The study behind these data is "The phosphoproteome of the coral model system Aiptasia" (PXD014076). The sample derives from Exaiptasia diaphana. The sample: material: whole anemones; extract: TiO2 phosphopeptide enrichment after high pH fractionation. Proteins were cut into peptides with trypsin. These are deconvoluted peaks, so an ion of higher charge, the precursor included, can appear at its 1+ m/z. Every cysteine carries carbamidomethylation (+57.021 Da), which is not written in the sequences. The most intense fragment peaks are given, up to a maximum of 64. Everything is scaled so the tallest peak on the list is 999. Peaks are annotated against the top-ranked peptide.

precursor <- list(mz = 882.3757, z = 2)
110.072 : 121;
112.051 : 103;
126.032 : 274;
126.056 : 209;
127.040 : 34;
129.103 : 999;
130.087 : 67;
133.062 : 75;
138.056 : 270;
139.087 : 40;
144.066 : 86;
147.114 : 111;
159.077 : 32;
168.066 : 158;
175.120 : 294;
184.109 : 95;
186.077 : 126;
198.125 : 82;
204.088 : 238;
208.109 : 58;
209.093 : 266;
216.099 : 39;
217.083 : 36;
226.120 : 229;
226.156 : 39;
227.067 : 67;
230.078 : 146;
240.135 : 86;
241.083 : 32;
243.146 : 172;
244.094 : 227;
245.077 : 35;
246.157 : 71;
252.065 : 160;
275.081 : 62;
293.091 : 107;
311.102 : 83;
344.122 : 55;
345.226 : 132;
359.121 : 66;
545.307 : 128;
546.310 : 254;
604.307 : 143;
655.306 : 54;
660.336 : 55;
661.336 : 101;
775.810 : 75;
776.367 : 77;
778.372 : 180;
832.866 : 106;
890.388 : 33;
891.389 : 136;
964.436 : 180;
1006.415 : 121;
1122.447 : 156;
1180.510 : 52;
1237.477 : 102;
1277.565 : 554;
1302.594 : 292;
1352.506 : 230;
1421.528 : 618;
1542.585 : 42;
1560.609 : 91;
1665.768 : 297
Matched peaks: [(175.120, "y1"), (604.307, "y6"), (778.372, "y8"), (964.436, "y10"), (1180.510, "y12"), (1277.565, "y13"), (244.094, "b2"), (359.121, "b3"), (890.388, "y9-NH3"), (227.067, "b2-NH3"), (216.099, "a2")]
Hits:
* DQDQPSEGESSPGSTSR (prob. 0.90)
Mods: none
Chemical formula: C67H106N22O34
Error: +7.2 ppm
Intensity explained: 19%
Taxon: Exaiptasia diaphana
Measured neutral mass: 1762.737 Da